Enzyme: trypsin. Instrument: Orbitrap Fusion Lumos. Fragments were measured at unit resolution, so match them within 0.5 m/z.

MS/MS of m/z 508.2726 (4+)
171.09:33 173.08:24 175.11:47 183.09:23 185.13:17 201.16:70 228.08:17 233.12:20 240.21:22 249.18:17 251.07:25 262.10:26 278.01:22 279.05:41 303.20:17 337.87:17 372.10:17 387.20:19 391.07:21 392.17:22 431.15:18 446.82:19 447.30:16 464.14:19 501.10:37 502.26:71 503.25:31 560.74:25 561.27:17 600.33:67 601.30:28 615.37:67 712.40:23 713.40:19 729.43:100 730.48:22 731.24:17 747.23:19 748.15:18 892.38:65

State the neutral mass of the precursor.
2029.061 Da, which is the difference m/z − 1.00728 multiplied by 4.

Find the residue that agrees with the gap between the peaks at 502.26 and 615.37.
Observed difference: 113.11. Matching residue: leucine or isoleucine (L/I). Residue mass: 113.08.

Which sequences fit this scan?
SGKLDVFYDLYNLAQKR, high

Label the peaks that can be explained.
175.11 = y1 | 251.07 = b5^2 | 303.20 = y2 | 431.15 = y3 | 446.82 = b8-H2O^2 or y7^2 | 501.10 = b5 | 502.26 = y4 | 560.74 = y9^2 or b10-H2O^2 | 600.33 = b6 | 601.30 = b6 iso1 | 615.37 = y5 | 712.40 = y6-NH3 | 729.43 = y6 | 730.48 = y6 iso1 | 892.38 = y7

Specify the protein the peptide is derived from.
Tail-specific protease (prc, P23865), residues 106 to 122.

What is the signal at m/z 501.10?
It is b5 at m/z 501.10: the first 5 residues (SGKLD), charge 1+.

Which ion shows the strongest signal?
The signal at m/z 729.43 corresponds to y6, namely the last 6 residues (NLAQKR), charge 1+.

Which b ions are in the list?
b5 and b6.